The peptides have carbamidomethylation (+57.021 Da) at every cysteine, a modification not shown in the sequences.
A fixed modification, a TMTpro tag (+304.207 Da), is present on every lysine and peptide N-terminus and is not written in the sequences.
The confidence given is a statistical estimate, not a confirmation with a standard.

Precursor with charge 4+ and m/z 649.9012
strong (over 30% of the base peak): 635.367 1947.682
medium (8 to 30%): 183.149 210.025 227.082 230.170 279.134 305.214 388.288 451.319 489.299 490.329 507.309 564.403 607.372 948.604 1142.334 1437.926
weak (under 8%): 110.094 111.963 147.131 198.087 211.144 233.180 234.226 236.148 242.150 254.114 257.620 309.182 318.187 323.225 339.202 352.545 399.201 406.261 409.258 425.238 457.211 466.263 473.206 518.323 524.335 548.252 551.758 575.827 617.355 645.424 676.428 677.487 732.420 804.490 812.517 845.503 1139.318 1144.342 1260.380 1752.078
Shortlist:
1. TTQPIQSVGKPSSIIK (0.99)
Formula: C98[13C]21H205N23[15N]6O33
Monoisotopic mass: 2595.5781 Da
Precursor error: -0.9 ppm
Backbone bonds with an ion: 11 of 15
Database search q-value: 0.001
Protein: RB binding protein 6, ubiquitin ligase (Rbbp6, A0ABK0LEQ4)
Protein positions: 1372-1387
Protein's organism: Rattus norvegicus
Measured neutral mass: 2595.576 Da
Order taken from the database: S7-V8, G9-K10, P11-S13
Identified fragments: 451.319 [y1 +K] | 564.403 [y2 +I] | 677.487 [y3 +I] | 948.604 [y6 +PSS] | 1437.926 [y8 +GK] | 812.517 [y10^2+ +SV] | 1752.078 [y11 +Q] | 406.261 [b1 +T] | 507.309 [b2 +T] | 635.367 [b3 +Q] | 732.420 [b4 +P] | 845.503 [b5 +I] | 489.299 [b2-18] | 617.355 [b3-18] | 607.372 [a3] | 183.149 [internal-PI-28] | 211.144 [internal-PI] | 242.150 [internal-IQ] | 339.202 [internal-QPI] | 490.329 [internal-GK] | 676.428 [internal-SVGK] | 305.214 [intact tag]

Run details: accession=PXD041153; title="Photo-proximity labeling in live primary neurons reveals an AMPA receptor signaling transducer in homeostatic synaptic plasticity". The sample originates from Rattus norvegicus. Recorded for this sample: material: primary neurons. Cleavage enzyme: trypsin. These spectra were measured on Orbitrap Exploris 480. Processing: isotope clusters collapsed and converted to charge 1; other peaks left as measured.